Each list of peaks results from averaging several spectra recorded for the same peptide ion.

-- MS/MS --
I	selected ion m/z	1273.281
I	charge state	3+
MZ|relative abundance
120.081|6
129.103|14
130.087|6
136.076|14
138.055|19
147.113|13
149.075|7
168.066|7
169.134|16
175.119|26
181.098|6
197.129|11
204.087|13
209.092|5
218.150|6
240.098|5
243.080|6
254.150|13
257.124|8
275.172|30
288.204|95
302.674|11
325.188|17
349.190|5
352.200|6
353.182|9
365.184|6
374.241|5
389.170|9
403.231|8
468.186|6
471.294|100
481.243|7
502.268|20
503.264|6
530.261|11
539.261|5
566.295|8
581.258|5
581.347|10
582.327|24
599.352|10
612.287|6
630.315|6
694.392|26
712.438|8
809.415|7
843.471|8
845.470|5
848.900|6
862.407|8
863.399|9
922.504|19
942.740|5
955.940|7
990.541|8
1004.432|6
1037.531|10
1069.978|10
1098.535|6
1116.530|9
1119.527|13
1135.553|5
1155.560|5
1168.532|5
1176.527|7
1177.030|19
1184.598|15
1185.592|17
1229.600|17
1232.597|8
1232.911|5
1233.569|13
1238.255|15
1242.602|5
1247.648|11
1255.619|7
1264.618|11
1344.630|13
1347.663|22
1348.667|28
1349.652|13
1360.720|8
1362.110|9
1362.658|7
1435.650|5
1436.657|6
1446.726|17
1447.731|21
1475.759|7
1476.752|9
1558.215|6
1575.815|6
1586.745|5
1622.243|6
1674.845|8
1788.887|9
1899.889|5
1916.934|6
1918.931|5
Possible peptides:
  NMSSEEQARLQMQQLQQNNIVYFDLDKYDIR [probable]
Calculated monoisotopic mass: 3816.8200 Da; Matched intensity: 30%; From protein: Peptidoglycan-associated lipoprotein (pal, P0A912); Taxon: Escherichia coli; Order not fixed by the main ion series: N1-I20
Peak annotations: F immonium = 120.081, Y immonium = 136.076, y(1) = 175.119, y(2) = 288.204, y(3) = 403.231, y(4) = 566.295, y(5) = 694.392, y(6) = 809.415, y(7) = 922.504, y(8) = 1037.531, y(9) = 1184.598, y(9) 13C = 1185.592, y(10) = 1347.663, y(10) 13C = 1348.667, y(10) 13C2 = 1349.652, y(11) = 1446.726, y(11) 13C = 1447.731

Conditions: Sample species: Escherichia coli. Frag. method: HCD.